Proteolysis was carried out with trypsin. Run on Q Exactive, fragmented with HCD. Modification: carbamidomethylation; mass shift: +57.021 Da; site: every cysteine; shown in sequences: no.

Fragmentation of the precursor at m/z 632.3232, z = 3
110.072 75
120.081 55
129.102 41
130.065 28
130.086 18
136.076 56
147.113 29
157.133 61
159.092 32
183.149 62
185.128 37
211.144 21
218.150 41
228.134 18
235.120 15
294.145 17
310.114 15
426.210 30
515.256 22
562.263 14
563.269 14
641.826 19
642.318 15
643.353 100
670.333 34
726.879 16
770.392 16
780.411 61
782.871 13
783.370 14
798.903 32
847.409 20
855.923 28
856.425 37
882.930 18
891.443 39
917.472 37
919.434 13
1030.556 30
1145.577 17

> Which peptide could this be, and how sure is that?
IANGSLGHDIHHPRGDAK (prob. 99%)

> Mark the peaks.
110.072 -> Imm-H; 129.102 -> y1-H2O; 130.086 -> y1-NH3; 147.113 -> y1; 157.133 -> a2; 185.128 -> b2; 218.150 -> y2; 235.120 -> int(HP); 310.114 -> int(GHD); 426.210 -> int(PRGD); 641.826 -> y11 2+; 643.353 -> y6; 670.333 -> y12 2+; 726.879 -> y13 2+; 770.392 -> y14 2+; 780.411 -> y7; 798.903 -> y15 2+; 847.409 -> b9-H2O; 855.923 -> y16 2+; 856.425 -> y16 2+ M+1; 882.930 -> y17-NH3 2+; 891.443 -> y17 2+; 917.472 -> y8; 1030.556 -> y9; 1145.577 -> y10

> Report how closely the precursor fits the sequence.
Since the calculated m/z is 632.3259, the error works out to -4.2 ppm.

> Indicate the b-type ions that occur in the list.
b2.

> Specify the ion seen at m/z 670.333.
Peak m/z 670.333 -> y12 2+: the last 12 residues (GHDIHHPRGDAK), charge 2+.

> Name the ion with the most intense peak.
The signal at m/z 643.353 corresponds to y6, namely the last 6 residues (PRGDAK), charge 1+.